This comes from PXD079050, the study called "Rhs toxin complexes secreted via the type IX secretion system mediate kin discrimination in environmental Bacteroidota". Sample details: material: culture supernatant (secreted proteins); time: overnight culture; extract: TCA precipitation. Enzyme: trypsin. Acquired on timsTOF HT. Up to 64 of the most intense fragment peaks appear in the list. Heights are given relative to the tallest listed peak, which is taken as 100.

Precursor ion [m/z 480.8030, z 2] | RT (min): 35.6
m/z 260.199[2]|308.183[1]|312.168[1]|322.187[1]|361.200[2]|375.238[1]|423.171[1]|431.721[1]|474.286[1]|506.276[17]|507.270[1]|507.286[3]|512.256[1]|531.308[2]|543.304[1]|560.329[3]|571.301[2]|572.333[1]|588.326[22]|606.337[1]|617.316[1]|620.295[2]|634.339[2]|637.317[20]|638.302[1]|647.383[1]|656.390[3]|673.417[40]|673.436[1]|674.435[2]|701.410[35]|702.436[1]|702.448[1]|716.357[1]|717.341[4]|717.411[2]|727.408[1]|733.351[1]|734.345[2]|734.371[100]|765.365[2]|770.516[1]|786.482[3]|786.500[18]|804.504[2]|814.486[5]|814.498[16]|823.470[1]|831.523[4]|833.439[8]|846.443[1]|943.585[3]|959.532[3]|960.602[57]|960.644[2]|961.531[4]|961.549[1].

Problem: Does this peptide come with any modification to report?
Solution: None to report.

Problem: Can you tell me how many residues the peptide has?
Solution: It contains 9 residues.

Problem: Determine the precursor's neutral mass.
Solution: Take the m/z, subtract 1.00728, multiply what remains by 2, and you get 959.591 Da.

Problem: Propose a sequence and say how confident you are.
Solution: RFGIGGILK
Posterior probability: 0.99
Close rivals: none close

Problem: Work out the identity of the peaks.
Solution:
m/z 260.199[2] y2|308.183[1] unassigned|312.168[1] unassigned|322.187[1] unassigned|361.200[2] b3|375.238[1] unassigned|423.171[1] unassigned|431.721[1] unassigned|474.286[1] b4|506.276[17] unassigned|507.270[1] unassigned|507.286[3] unassigned|512.256[1] unassigned|531.308[2] b5|543.304[1] unassigned|560.329[3] unassigned|571.301[2] b6-NH3|572.333[1] unassigned|588.326[22] b6|606.337[1] unassigned|617.316[1] unassigned|620.295[2] unassigned|634.339[2] unassigned|637.317[20] unassigned|638.302[1] unassigned|647.383[1] unassigned|656.390[3] unassigned|673.417[40] a7|673.436[1] unassigned|674.435[2] unassigned|701.410[35] b7|702.436[1] unassigned|702.448[1] unassigned|716.357[1] unassigned|717.341[4] unassigned|717.411[2] unassigned|727.408[1] unassigned|733.351[1] unassigned|734.345[2] unassigned|734.371[100] unassigned|765.365[2] unassigned|770.516[1] unassigned|786.482[3] unassigned|786.500[18] a8|804.504[2] y8|814.486[5] unassigned|814.498[16] b8|823.470[1] unassigned|831.523[4] unassigned|833.439[8] unassigned|846.443[1] unassigned|943.585[3] unassigned|959.532[3] unassigned|960.602[57] precursor|960.644[2] unassigned|961.531[4] unassigned|961.549[1] unassigned.